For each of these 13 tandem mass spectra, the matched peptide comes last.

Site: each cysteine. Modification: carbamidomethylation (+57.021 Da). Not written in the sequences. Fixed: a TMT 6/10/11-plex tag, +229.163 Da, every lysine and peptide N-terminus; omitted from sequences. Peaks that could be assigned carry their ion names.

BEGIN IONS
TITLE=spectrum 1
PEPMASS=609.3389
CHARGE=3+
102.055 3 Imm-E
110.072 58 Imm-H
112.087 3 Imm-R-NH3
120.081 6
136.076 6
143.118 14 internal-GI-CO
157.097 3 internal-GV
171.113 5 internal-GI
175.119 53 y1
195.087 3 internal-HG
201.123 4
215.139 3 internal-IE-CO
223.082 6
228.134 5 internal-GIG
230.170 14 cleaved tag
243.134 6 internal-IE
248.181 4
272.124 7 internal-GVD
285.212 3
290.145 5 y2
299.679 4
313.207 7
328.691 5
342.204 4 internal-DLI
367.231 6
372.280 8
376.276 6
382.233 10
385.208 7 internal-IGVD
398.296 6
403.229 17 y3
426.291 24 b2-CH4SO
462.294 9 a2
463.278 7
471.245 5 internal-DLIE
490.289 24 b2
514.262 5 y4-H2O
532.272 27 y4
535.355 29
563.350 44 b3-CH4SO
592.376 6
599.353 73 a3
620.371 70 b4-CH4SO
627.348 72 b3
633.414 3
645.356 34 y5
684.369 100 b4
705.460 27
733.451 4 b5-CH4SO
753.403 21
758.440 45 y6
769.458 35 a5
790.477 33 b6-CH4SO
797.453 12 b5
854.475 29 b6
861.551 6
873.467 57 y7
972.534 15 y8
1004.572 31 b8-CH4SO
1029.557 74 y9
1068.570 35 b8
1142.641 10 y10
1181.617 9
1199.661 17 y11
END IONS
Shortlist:
  M(ox)IHGIGVDLIEIDR, near certain, 99%
Precursor neutral mass: 1824.995 Da

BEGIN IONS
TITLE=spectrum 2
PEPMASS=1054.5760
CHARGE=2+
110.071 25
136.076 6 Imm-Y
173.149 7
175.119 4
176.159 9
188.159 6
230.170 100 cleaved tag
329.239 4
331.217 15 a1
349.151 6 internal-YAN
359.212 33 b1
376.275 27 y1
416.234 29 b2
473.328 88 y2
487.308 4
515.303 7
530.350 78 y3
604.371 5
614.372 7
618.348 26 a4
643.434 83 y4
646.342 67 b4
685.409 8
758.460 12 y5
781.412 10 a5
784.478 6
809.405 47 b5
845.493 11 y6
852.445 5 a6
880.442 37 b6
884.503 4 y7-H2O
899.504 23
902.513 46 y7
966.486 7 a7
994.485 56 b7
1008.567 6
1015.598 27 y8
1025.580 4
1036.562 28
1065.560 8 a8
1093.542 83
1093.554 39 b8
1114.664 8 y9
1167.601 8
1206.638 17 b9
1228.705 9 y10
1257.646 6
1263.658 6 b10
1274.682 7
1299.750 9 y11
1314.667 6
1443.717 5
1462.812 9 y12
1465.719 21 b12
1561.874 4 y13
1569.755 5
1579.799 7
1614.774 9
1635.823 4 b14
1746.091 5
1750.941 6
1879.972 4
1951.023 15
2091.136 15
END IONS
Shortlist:
  EGMVYANVIGSDLGPK, near certain, 99%
Precursor neutral mass: 2107.137 Da

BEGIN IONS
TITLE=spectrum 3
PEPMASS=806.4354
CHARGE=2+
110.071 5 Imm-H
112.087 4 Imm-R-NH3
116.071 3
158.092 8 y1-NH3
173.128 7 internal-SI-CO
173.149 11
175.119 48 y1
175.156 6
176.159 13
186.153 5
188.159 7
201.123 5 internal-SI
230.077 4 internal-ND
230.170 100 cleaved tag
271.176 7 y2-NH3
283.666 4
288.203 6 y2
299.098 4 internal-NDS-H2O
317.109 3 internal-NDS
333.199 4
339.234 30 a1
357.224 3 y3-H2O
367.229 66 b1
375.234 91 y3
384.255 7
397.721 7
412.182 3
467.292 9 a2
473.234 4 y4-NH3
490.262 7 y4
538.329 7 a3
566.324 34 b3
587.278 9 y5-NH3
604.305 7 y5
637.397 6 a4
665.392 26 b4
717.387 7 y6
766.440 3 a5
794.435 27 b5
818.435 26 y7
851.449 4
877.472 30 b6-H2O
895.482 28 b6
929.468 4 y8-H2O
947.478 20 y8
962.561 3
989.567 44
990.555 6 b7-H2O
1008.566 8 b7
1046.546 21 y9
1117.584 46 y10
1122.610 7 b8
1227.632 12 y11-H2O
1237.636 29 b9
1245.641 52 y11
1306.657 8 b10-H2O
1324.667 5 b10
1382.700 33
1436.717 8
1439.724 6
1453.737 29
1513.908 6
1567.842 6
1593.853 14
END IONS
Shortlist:
  HQAVETINDSIR, near certain, 99%
Precursor neutral mass: 1610.856 Da

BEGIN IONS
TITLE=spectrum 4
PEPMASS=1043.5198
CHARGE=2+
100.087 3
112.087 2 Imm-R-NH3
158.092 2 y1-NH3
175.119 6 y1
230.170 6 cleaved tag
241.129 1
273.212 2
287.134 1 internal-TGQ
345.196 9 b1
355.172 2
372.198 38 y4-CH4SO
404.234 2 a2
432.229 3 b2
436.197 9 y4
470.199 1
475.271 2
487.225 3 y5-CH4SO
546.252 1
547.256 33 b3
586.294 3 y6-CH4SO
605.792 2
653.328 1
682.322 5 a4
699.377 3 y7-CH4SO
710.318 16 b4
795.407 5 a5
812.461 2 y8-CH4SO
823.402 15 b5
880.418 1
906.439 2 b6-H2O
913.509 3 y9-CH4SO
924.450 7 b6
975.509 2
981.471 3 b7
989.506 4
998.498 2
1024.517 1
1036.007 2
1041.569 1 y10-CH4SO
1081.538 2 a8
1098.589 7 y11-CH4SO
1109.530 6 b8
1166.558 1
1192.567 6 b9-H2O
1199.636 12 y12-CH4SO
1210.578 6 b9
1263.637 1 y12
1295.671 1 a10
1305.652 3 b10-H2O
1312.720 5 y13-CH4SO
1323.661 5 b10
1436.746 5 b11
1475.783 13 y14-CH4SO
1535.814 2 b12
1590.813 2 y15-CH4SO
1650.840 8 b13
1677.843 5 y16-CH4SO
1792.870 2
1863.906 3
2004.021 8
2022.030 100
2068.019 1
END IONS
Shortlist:
  DSDYITGQTIIVDGGM(ox)R, near certain, 99%
Precursor neutral mass: 2085.025 Da

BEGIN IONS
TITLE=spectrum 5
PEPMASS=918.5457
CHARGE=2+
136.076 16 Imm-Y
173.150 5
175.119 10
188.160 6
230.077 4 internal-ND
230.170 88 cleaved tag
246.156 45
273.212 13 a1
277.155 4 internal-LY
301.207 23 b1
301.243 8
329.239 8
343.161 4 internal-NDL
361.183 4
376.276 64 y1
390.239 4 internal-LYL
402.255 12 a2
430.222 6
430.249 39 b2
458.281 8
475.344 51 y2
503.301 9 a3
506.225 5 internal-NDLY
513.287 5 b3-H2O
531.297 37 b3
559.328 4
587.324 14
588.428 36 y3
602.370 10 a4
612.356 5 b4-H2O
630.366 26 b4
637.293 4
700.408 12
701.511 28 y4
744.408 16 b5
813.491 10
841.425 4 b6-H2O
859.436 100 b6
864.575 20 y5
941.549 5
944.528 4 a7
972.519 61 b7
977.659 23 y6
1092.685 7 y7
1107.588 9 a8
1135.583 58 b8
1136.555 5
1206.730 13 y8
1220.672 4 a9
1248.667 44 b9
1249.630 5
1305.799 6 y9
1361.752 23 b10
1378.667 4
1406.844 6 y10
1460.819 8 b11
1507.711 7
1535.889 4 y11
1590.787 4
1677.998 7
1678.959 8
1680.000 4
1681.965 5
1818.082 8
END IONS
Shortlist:
  AETVNDLYLIVK, near certain, 99%
Precursor neutral mass: 1835.077 Da

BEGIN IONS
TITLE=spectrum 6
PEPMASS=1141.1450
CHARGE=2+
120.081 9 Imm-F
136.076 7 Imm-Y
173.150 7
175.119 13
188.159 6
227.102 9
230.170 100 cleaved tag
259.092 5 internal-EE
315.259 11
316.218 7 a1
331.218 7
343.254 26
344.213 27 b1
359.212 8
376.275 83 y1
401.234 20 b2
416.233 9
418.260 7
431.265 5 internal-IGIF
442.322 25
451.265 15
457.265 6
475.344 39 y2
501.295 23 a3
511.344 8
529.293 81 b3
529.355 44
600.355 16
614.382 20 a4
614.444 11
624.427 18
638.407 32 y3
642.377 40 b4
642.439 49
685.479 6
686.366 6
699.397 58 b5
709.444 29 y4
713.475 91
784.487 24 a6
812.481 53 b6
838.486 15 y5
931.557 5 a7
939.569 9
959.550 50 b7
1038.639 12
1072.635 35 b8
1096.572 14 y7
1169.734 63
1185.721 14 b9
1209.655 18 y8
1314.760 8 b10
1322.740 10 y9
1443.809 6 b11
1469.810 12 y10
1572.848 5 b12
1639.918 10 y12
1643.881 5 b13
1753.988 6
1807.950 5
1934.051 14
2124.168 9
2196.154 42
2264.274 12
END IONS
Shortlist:
  NGQIGIFIIEEEAYVK, near certain, 99%
Precursor neutral mass: 2280.275 Da

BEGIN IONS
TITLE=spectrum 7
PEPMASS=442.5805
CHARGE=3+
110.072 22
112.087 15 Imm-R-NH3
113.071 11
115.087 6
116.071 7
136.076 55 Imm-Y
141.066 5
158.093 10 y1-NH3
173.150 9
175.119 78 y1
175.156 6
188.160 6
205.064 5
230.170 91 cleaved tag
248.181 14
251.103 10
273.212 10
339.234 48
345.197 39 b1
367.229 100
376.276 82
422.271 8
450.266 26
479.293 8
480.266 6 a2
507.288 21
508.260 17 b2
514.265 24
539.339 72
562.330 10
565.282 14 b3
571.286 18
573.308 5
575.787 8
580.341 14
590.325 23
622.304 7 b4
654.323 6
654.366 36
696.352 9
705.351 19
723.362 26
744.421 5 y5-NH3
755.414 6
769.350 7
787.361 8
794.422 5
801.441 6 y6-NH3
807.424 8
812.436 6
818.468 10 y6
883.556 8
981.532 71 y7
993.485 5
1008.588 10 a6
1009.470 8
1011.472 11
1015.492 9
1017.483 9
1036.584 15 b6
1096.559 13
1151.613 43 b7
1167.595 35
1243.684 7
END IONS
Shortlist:
  DYGGGKDR, near certain, 99%
Precursor neutral mass: 1324.720 Da

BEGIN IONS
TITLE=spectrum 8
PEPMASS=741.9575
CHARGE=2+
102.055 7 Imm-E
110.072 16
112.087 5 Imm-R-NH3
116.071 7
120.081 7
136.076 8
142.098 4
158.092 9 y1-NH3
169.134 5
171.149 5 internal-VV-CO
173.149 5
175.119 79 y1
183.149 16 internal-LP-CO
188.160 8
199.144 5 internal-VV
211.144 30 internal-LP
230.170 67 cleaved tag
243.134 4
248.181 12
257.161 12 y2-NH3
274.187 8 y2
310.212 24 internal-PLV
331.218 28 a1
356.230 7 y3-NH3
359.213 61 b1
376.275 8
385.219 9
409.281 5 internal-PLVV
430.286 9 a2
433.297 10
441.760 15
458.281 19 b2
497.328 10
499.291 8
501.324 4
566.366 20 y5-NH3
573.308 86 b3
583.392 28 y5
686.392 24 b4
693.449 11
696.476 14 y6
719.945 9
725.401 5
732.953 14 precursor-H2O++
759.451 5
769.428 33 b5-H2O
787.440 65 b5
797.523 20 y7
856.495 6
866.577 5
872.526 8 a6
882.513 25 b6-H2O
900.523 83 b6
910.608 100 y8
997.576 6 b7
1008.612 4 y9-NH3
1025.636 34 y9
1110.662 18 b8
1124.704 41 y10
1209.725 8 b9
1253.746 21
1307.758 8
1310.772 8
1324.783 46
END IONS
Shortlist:
  EVDLTLPLVVR, near certain, 99%
Precursor neutral mass: 1481.900 Da

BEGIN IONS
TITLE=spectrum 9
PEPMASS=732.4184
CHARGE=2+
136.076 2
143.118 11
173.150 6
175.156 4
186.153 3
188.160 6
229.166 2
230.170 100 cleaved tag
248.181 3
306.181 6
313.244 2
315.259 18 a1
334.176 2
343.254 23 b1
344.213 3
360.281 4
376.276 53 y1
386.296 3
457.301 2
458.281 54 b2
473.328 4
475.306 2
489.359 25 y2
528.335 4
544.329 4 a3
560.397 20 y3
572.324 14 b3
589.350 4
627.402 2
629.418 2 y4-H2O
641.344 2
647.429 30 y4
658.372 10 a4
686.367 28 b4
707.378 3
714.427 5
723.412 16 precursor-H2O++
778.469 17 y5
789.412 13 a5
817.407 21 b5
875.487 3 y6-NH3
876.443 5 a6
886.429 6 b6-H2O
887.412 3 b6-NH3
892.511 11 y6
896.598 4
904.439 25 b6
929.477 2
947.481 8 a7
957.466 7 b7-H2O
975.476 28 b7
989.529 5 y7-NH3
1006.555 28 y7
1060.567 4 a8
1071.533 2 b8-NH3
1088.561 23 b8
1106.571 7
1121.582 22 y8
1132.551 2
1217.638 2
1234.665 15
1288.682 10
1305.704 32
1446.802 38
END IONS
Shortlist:
  LDNNMSALK, near certain, 99%
Precursor neutral mass: 1462.822 Da

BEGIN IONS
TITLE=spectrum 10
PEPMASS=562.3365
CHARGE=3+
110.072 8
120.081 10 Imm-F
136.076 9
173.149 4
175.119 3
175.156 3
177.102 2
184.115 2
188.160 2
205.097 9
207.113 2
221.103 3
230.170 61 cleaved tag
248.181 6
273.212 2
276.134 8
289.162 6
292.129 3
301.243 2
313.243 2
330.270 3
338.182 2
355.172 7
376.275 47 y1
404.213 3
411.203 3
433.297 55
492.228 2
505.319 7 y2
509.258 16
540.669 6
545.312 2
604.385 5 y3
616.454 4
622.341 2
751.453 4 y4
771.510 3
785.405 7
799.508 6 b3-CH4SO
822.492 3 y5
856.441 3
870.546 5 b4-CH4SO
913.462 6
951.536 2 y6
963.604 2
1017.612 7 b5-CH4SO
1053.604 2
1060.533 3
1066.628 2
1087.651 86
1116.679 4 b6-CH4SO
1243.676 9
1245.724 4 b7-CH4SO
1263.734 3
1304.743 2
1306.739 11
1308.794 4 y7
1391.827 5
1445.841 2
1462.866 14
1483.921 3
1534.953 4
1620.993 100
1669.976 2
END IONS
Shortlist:
  M(ox)KEAFVEK, very likely, 90%
Precursor neutral mass: 1683.988 Da

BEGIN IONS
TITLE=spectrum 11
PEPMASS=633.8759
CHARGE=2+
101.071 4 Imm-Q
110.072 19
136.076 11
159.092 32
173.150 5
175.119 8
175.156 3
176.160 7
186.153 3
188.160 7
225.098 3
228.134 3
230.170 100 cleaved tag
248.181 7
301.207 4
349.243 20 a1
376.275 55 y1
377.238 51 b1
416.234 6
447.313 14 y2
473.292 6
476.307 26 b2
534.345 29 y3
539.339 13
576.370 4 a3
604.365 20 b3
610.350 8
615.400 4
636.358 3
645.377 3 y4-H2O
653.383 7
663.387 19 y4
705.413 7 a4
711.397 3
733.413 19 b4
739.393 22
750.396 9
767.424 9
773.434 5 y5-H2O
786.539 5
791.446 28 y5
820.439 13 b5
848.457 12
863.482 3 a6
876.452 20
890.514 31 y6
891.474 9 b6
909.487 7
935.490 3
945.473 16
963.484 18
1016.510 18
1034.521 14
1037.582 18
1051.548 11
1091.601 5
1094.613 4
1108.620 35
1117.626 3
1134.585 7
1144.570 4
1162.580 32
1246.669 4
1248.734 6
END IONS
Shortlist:
  FVQESAK, near certain, 99%
Precursor neutral mass: 1265.737 Da

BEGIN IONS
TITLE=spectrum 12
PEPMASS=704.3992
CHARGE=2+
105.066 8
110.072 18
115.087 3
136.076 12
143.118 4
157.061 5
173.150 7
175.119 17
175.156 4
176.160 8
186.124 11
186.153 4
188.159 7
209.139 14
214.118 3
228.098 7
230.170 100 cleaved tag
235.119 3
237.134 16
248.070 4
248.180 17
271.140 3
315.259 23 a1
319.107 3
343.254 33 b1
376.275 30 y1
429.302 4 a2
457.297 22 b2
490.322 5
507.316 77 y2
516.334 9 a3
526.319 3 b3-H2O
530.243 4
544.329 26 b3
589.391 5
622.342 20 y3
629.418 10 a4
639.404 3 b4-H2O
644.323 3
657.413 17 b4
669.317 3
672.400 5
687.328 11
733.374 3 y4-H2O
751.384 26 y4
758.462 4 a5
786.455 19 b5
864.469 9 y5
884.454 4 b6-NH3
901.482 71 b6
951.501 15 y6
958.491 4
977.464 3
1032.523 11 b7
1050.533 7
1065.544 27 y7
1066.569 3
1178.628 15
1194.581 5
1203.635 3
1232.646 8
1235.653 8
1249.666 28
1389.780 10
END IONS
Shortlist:
  LNSIEDMK, near certain, 99%
Precursor neutral mass: 1406.784 Da

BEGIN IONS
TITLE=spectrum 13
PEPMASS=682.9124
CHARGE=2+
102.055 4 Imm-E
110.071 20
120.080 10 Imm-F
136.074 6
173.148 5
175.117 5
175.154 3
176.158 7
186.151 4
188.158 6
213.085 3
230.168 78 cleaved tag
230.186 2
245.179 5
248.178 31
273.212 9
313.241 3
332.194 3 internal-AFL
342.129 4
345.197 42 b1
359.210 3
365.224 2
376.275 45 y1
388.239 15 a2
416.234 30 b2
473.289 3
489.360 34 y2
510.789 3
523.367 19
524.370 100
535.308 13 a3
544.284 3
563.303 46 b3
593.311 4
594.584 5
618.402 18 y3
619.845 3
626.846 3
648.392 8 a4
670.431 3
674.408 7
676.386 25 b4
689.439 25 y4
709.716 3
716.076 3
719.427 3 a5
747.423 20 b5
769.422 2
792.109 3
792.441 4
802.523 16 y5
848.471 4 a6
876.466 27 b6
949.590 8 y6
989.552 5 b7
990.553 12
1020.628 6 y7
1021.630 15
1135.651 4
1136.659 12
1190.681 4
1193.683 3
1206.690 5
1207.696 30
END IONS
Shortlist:
  DAFLAELK, near certain, 99%
Precursor neutral mass: 1363.810 Da

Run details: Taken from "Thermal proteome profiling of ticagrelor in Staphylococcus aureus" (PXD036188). The sample comes from Staphylococcus aureus. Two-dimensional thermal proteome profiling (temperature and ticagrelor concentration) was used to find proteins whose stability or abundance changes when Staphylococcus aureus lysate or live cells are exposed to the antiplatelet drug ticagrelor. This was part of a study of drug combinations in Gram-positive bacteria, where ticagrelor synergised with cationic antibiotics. Proteolytic enzyme: trypsin. The measurements were made on Q Exactive.